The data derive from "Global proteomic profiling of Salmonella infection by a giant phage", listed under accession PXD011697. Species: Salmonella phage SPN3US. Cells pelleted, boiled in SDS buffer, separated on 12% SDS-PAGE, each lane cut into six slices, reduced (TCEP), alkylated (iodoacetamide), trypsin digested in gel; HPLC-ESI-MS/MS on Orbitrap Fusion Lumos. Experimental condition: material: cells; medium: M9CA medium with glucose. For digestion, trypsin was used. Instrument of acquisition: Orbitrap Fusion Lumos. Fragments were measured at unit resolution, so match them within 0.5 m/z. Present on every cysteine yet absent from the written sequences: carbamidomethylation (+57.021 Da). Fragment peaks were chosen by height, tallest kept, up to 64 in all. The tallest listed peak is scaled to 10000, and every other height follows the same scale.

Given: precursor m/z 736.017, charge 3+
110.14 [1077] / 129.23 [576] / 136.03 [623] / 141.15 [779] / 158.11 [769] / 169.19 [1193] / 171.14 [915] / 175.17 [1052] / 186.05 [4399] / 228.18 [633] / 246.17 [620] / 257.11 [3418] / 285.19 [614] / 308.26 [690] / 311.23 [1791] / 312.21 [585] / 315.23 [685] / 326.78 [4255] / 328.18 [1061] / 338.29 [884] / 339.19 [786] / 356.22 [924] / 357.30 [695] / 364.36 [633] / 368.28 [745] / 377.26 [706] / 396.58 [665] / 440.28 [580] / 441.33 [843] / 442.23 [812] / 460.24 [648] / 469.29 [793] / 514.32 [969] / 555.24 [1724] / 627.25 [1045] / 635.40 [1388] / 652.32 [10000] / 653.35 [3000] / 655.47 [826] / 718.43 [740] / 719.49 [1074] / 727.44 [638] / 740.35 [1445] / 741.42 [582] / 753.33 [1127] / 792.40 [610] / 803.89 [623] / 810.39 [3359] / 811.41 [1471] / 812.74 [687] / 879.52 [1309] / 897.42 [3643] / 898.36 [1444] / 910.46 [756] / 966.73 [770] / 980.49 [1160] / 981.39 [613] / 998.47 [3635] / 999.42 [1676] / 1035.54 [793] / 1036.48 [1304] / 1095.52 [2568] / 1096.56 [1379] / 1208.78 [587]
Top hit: ANAVLLHSCEITSGTPGCYR (99%)
Molecular formula: C92H148N28O31S2
Intensity explained: 69%
Bonds covered: 15 of 19
Measured neutral mass: 2205.029 Da
Order not fixed by the main ion series: A1-N2, S8-E10, G17-C18
What each peak is: y1 at 175.17, y2 at 338.29, y4 at 555.24, y5 at 652.32, y5(2+) at 326.78, y6 at 753.33, y6(2+) at 377.26, y7 at 810.39, y8 at 897.42, y9 at 998.47, y14(2+) at 812.74, b2 at 186.05, b3 at 257.11, b4 at 356.22, b5 at 469.29, b7 at 719.49, b10 at 1095.52, b12(2+) at 655.47, b14(2+) at 727.44, y7-H2O at 792.40, y9-H2O at 980.49, y14-H2O(2+) at 803.89, b14-H2O(2+) at 718.43, a4 at 328.18, a5 at 441.33, immonium H at 110.14, immonium Y at 136.03, y5 isotope at 653.35, y7 isotope at 811.41, y8 isotope at 898.36, y9 isotope at 999.42, b10 isotope at 1096.56